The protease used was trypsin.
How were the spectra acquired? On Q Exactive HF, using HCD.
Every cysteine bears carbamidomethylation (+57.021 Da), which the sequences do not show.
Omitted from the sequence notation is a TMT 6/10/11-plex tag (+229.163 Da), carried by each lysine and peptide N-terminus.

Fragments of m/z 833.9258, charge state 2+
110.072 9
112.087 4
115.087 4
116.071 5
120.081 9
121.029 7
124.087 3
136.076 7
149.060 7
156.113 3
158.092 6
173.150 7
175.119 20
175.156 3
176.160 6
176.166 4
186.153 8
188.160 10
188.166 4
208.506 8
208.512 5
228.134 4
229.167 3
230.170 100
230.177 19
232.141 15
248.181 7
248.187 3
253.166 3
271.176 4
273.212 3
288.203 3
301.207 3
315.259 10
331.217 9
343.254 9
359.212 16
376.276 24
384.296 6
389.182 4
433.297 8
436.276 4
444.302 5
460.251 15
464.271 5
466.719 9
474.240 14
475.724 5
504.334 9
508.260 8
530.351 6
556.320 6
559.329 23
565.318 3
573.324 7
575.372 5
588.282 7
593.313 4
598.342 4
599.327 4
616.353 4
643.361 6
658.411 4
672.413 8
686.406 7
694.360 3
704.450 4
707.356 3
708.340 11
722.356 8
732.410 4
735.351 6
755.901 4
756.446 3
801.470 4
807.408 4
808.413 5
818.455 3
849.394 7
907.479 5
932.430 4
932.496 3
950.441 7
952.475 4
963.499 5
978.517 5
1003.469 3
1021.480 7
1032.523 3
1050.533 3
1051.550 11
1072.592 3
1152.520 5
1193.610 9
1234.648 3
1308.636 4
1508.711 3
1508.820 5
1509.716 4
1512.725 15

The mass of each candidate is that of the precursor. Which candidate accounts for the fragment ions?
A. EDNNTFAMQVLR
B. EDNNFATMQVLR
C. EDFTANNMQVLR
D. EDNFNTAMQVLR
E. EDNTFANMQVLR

D, EDNFNTAMQVLR. Series b and y, matched ions: 10 for A, 11 for B, 9 for C, 14 for D and 10 for E.

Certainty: 99%
Labelled peaks:
mz,ion
175.119,y1
288.203,y2
818.455,y7
932.496,y8
1193.610,y10
1308.636,y11
359.212,b1
474.240,b2
588.282,b3
735.351,b4
849.394,b5
950.441,b6
1021.480,b7
1152.520,b8
158.092,y1-NH3
271.176,y2-NH3
932.430,b6-H2O
1003.469,b7-H2O
331.217,a1
707.356,a4
112.087,R-NH3 immonium
120.081,F immonium
230.170,whole tag